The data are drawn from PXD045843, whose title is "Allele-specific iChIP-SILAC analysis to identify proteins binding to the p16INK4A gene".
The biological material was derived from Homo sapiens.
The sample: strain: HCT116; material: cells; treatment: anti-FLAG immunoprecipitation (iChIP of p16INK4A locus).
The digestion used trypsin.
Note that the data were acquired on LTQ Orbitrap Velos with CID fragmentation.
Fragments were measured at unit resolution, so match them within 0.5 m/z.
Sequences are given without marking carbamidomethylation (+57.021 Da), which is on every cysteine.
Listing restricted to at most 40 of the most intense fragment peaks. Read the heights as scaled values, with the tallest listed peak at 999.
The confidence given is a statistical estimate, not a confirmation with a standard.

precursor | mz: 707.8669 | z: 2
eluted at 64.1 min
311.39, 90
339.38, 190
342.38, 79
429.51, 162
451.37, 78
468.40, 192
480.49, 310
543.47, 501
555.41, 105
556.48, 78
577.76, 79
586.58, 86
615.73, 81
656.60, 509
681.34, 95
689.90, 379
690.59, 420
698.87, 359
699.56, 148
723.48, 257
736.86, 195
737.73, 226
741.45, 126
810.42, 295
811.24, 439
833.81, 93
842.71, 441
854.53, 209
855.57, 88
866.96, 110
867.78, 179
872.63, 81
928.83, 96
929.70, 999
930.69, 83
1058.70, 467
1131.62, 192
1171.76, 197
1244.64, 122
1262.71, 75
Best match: ENLESWLNYLK[Label:13C(6)] (99%)
Elemental formula: C59[13C]6H97N15O20 | Calculated mass: 1413.7236 Da | Precursor error: -3.0 ppm | Bond coverage: 8 of 10 | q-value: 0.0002 | Protein: Guanine nucleotide-binding protein-like 3 (GNL3, Q9BVP2) | Residues whose order the peaks leave open: E1-N2, Y9-L10
Marked peaks: 339.38 -> b3-H2O, 429.51 -> y3, 468.40 -> b4-H2O, 543.47 -> y4, 555.41 -> b5-H2O, 577.76 -> y9-H2O^2, 586.58 -> y9^2, 656.60 -> y5, 698.87 -> parent-H2O^2, 741.45 -> b6-H2O, 842.71 -> y6, 854.53 -> b7-H2O, 872.63 -> b7, 929.70 -> y7, 930.69 -> y7+i, 1058.70 -> y8, 1131.62 -> b9-H2O, 1171.76 -> y9, 1262.71 -> b10